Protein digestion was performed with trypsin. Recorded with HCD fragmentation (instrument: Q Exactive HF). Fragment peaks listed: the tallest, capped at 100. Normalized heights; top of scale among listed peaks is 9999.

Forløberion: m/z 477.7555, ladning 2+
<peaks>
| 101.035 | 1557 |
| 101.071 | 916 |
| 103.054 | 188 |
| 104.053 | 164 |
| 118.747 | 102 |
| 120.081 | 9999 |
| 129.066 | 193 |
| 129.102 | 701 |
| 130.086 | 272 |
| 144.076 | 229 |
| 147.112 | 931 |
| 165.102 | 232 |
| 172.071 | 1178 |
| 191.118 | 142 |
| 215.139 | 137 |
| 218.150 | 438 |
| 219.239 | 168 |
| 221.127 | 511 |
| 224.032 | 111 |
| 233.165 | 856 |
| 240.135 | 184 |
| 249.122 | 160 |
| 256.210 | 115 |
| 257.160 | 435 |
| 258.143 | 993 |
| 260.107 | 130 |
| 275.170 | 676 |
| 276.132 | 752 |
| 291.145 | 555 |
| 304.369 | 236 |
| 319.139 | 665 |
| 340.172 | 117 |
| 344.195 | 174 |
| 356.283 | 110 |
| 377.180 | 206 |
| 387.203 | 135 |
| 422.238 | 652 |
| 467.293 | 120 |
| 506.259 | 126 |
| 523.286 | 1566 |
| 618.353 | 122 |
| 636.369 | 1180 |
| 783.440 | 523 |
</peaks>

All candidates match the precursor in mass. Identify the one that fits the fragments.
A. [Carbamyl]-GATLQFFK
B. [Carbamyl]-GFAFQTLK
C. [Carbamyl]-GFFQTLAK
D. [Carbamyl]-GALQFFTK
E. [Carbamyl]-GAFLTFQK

It's E: [Carbamyl]-GAFLTFQK.

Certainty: 85%
What each peak is: 101.04 b1, 101.07 immonium Q, 120.08 immonium F, 129.10 y1-H2O, 130.09 y1-NH3, 144.08 a2, 147.11 y1, 172.07 b2, 215.14 internal-LT, 221.13 internal-TF-CO, 249.12 internal-TF, 257.16 y2-H2O, 258.14 y2-NH3, 275.17 y2, 276.13 internal-FQ, 291.15 a3, 319.14 b3, 377.18 internal-TFQ, 422.24 y3, 506.26 y4-NH3, 523.29 y4, 618.35 y5-H2O, 636.37 y5, 783.44 y6